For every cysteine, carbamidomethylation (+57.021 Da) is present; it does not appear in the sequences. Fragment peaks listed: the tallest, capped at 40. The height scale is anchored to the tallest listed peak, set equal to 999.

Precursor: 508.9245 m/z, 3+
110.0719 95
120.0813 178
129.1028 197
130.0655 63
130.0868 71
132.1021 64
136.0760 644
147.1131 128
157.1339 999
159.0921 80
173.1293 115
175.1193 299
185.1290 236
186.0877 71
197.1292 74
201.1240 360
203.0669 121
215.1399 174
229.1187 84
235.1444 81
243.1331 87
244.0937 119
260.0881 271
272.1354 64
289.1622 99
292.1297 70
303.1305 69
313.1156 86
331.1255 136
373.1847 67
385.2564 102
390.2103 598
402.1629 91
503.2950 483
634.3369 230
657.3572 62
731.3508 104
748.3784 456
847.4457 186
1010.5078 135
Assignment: AISDGAYVNMLTNR
Posterior probability: 0.99
Other contenders: none close
Molecular formula: C64H105N19O22S
Calculated monoisotopic mass: 1523.7402 Da
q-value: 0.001
Source protein: Myosin heavy chain isoform L (Mhc, A0A1P8BK09)
Measured neutral mass: 1523.752 Da
Peptide ends: one end was not made by the enzyme
Residues the ladder does not order: A1-I2, S3-A6
Matched peaks:
110.0719 95 n/a
120.0813 178 n/a
129.1028 197 n/a
130.0655 63 n/a
130.0868 71 n/a
132.1021 64 n/a
136.0760 644 Y immonium
147.1131 128 n/a
157.1339 999 a2
159.0921 80 n/a
173.1293 115 int. IS-CO
175.1193 299 y1
185.1290 236 b2
186.0877 71 n/a
197.1292 74 int. LT-H2O
201.1240 360 int. IS
203.0669 121 int. SD
215.1399 174 int. LT
229.1187 84 n/a
235.1444 81 n/a
243.1331 87 n/a
244.0937 119 int. DGA
260.0881 271 int. SDG
272.1354 64 y2-NH3
289.1622 99 y2
292.1297 70 int. GAY
303.1305 69 n/a
313.1156 86 n/a
331.1255 136 int. SDGA
373.1847 67 y3-NH3
385.2564 102 n/a
390.2103 598 y3
402.1629 91 n/a
503.2950 483 y4
634.3369 230 y5
657.3572 62 n/a
731.3508 104 y6-NH3
748.3784 456 y6
847.4457 186 y7
1010.5078 135 y8

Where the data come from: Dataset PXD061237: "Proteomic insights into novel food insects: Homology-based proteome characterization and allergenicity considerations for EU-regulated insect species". Dried whole insects milled to powder; heterogeneous phase digestion with trypsin after TCEP reduction and IAA alkylation; nano-HPLC C18 (short 12 min or long 92 min gradient), Q Exactive DDA top 10. Proteins were digested with trypsin. The measurements were made on Q Exactive HF.